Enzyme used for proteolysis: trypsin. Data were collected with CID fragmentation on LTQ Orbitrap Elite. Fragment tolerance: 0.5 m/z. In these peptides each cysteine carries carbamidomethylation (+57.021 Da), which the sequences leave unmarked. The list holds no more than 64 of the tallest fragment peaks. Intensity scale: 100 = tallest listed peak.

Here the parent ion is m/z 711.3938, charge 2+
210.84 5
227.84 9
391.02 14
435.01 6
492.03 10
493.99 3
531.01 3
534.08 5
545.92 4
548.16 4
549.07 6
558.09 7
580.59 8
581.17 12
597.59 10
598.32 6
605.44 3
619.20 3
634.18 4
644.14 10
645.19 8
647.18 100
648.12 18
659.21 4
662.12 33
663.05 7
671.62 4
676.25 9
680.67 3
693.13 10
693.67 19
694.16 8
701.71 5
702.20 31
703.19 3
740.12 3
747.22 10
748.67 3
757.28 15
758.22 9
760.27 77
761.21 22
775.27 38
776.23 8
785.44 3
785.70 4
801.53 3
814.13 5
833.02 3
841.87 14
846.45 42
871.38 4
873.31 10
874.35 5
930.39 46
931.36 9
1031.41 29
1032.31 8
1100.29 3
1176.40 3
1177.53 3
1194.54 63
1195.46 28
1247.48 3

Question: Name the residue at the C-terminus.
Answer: Arginine, R.

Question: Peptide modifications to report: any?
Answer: No reportable modification.

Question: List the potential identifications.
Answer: VQYTGILPDLFR
Probability correct: 99%

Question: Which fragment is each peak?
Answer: 210.84 b2-17; 227.84 b2; 391.02 b3; 435.01 y3; 492.03 b4; 531.01 b5-18; 549.07 b5; 597.59 y10^2+; 634.18 a6; 644.14 b6-18; 647.18 y5; 648.12 y5 iso1; 662.12 b6; 663.05 b6 iso1; 702.20 parent-18^2+; 757.28 b7-18; 760.27 y6; 761.21 y6 iso1; 775.27 b7; 776.23 b7 iso1; 873.31 y7; 874.35 y7 iso1; 930.39 y8; 931.36 y8 iso1; 1031.41 y9; 1032.31 y9 iso1; 1176.40 y10-18; 1194.54 y10; 1195.46 y10 iso1; 1247.48 b11